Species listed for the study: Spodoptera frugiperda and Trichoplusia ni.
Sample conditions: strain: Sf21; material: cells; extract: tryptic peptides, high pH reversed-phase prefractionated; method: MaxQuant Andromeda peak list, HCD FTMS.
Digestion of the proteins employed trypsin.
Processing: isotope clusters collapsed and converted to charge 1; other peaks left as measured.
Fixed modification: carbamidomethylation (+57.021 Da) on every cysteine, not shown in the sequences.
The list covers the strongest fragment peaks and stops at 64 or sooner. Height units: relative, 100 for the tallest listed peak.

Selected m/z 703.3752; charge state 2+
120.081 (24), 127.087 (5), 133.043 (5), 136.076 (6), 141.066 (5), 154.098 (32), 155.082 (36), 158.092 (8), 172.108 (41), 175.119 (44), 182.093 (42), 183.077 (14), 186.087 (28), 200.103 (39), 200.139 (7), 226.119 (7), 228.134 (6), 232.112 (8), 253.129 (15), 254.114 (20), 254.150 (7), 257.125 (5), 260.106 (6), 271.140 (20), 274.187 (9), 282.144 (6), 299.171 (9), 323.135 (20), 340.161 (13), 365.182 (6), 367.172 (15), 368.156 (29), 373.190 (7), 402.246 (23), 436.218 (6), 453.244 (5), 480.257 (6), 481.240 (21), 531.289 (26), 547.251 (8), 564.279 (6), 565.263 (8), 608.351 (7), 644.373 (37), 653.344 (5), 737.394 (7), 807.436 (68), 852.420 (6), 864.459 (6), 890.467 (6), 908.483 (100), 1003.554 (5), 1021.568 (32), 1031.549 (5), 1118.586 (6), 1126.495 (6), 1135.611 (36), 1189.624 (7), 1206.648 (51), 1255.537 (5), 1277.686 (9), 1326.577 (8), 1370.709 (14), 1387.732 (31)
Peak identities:
175.119	y1 +R
274.187	y2 +V
402.246	y3 +Q
531.289	y4 +E
644.373	y5 +L
807.436	y6 +Y
908.483	y7 +T
1021.568	y8 +L
1135.611	y9 +N
1206.648	y10 +A
1277.686	y11 +A
200.103	b2 +QA
271.140	b3 +A
158.092	y1-NH3
890.467	y7-H2O
1003.554	y8-H2O
1118.586	y9-NH3
1189.624	y10-NH3
182.093	b2-H2O
183.077	b2-NH3
253.129	b3-H2O
254.114	b3-NH3
367.172	b4-H2O
368.156	b4-NH3
480.257	b5-H2O
481.240	b5-NH3
172.108	a2
186.087	int. AN
200.139	int. NL-CO
228.134	int. NL
257.125	int. AAN
299.171	int. ANL
136.076	imm(Y)
Leading candidate: QAANLTYLEQVR, probability 0.99
Modifications: none; Formula: C61H100N18O20; Bonds covered: 11 of 11; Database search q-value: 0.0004; Order not fixed by the main ion series: none